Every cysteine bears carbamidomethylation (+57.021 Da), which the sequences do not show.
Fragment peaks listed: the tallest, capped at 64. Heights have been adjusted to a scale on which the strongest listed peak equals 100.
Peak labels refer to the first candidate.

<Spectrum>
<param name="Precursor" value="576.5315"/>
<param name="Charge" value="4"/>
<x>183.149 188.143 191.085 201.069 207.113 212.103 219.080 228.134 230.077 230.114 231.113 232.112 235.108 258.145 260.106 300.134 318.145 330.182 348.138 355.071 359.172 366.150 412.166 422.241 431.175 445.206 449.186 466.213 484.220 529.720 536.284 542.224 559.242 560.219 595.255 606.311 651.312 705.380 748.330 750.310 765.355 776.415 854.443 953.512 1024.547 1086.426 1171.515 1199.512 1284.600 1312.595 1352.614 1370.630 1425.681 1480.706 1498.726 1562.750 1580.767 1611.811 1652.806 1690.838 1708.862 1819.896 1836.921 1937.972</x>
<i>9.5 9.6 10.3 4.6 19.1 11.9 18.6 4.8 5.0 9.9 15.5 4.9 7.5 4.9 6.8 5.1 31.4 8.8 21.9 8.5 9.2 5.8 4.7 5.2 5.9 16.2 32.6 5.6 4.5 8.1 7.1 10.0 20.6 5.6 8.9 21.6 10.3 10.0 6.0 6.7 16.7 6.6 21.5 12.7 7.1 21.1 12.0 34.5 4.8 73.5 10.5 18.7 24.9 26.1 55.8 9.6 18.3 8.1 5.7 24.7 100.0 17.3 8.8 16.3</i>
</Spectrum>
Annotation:
| m/z | ion |
|---|---|
| 422.241 | y3 +FQK |
| 536.284 | y4 +N |
| 651.312 | y5 +D |
| 765.355 | y6 +N |
| 1498.726 | y12 |
| 1611.811 | y13 +I |
| 1708.862 | y14 +P |
| 1836.921 | y15 +Q |
| 1937.972 | y16 +T |
| 219.080 | b2 +MS |
| 366.150 | b3 +F |
| 595.255 | b5 +TQ |
| 1086.426 | b9 |
| 1199.512 | b10 +I |
| 1312.595 | b11 +L |
| 1425.681 | b12 +I |
| 1652.806 | b14 +LN |
| 258.145 | y2-NH3 |
| 748.330 | y6-NH3 |
| 1480.706 | y12-H2O |
| 1690.838 | y14-H2O |
| 1819.896 | y15-NH3 |
| 201.069 | b2-H2O |
| 348.138 | b3-H2O |
| 449.186 | b4-H2O |
| 191.085 | a2 |
| 1171.515 | a10 |
| 1284.600 | a11 |
| 207.113 | internal SF-CO |
| 212.103 | internal TQ-H2O |
| 228.134 | internal IN |
| 230.077 | internal ND |
| 230.114 | internal TQ |
| 235.108 | internal SF |
Best candidate: MSFTQPINEILILNDNFQK, carrying a calcium ion in place of two protons (+37.947 Da) at an undetermined site
Chance of being right: 0.90
Measured neutral mass: 2302.097 Da

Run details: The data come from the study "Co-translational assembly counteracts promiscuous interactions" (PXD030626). The sample is from Saccharomyces cerevisiae. enzyme=trypsin. Acquired on Orbitrap Fusion Lumos. Fragment peaks have been charge-reduced to 1+ wherever their charge could be determined.